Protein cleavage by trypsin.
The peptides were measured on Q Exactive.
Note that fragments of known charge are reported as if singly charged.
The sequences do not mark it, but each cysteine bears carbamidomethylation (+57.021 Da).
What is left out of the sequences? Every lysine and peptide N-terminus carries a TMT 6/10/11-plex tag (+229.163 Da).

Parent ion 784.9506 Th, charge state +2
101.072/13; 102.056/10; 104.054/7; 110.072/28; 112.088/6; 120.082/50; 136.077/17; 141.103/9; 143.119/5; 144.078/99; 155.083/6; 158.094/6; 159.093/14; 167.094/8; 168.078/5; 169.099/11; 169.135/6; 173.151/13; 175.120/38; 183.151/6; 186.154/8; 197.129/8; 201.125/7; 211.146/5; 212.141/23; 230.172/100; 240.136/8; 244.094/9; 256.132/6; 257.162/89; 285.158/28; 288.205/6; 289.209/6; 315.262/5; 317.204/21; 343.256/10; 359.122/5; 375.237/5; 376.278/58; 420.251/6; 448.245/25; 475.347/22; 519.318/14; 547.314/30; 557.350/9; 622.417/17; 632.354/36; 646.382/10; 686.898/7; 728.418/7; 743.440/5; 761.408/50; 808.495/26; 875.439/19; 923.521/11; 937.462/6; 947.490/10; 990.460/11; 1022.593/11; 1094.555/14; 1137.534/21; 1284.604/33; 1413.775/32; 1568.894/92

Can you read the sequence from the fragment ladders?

For precursor m/z 784.9506 and charge 2+: neutral mass 1567.887 Da.

The y ions, taken from the C-terminus, build up from water plus a proton (19.018):
y1 376.278: +357.260 = K(+229.16)
y2 475.347: +99.069 = V
y3 622.417: +147.070 = F
y4 808.495: +186.078 = W
y5 923.521: +115.026 = D
y6 1022.593: +99.072 = V
From the final y ion to the full peptide (MH+): 546.30 = a gap, perhaps M + W, after taking off the terminal +229.16

Series: b; read from: N-terminus; start: a proton (1.007):
b1 317.204: +316.197 = S with the terminal +229.16
b2 448.245: +131.041 = M
b3 547.314: +99.069 = V
b4 646.382: +99.068 = V
b5 761.408: +115.026 = D
b6 947.490: +186.082 = W
b7 1094.555: +147.065 = F
From the last b ion to the whole peptide (MH+, less water): 456.33 = a gap, perhaps K(+229.16) + V

SMVVDWFVK matches; calculated mass 1567.884 Da.

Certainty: 99%
Explained peaks: 104.054: immonium M | 120.082: immonium F | 159.093: immonium W | 230.172: whole tag | 289.209: a1 | 317.204: b1 | 376.278: y1 | 420.251: a2 | 448.245: b2 | 475.347: y2 | 519.318: a3 | 547.314: b3 | 622.417: y3 | 646.382: b4 | 761.408: b5 | 808.495: y4 | 923.521: y5 | 947.490: b6 | 1022.593: y6 | 1094.555: b7 | 1568.894: p